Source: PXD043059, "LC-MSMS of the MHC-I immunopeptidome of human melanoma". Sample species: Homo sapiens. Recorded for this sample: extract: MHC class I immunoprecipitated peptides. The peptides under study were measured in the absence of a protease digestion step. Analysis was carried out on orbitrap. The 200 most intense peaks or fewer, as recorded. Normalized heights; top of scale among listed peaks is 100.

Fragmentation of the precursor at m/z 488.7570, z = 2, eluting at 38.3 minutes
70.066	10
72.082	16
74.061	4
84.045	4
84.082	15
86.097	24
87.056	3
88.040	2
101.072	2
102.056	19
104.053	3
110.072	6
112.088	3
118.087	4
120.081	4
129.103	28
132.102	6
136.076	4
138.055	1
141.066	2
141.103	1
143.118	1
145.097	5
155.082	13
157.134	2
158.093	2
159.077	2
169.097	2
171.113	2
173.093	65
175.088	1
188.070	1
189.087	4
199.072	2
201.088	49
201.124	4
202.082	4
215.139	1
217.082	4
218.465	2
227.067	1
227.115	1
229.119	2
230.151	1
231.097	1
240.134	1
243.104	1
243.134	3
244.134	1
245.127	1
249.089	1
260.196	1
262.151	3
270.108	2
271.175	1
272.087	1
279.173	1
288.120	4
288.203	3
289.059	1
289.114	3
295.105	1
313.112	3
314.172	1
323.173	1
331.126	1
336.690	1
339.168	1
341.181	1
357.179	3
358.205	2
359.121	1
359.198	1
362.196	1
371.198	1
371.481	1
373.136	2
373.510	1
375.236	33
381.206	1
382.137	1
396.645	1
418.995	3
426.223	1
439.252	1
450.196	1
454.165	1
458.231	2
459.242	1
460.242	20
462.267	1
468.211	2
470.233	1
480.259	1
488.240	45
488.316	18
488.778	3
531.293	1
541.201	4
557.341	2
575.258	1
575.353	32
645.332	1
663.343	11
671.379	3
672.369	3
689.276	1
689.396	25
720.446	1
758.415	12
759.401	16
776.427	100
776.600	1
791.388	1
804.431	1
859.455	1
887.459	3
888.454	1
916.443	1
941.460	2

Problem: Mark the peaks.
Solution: 132.102 = y1 | 288.203 = y2 | 375.236 = y3 | 575.353 = y5 | 689.396 = y6 | 776.427 = y7 | 201.088 = b2 | 288.120 = b3 | 271.175 = y2-NH3 | 557.341 = y5-H2O | 279.173 = y5-H2O++ | 671.379 = y6-H2O | 672.369 = y6-NH3 | 336.690 = y6-NH3++ | 758.415 = y7-H2O | 759.401 = y7-NH3 | 887.459 = y8-H2O | 270.108 = b3-H2O | 173.093 = a2 | 189.087 = ES-CO internal | 199.072 = ES-H2O internal | 201.124 = SI internal | 202.082 = SN internal | 217.082 = ES internal | 289.114 = SNS internal | 313.112 = ESN-H2O internal | 331.126 = ESN internal | 84.045 = E-H2O immonium | 86.097 = L/I immonium | 87.056 = N immonium | 102.056 = E immonium | 112.088 = R-NH3 immonium

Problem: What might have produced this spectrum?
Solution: AESNSISRI
Conf.: 0.99
Lower-ranked matches: n/a

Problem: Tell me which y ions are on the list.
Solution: y1, y2, y3, y5, y6 and y7.

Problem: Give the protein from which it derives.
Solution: Band 4.1-like protein 4A (EPB41L4A, Q9HCS5), residues 362 to 370.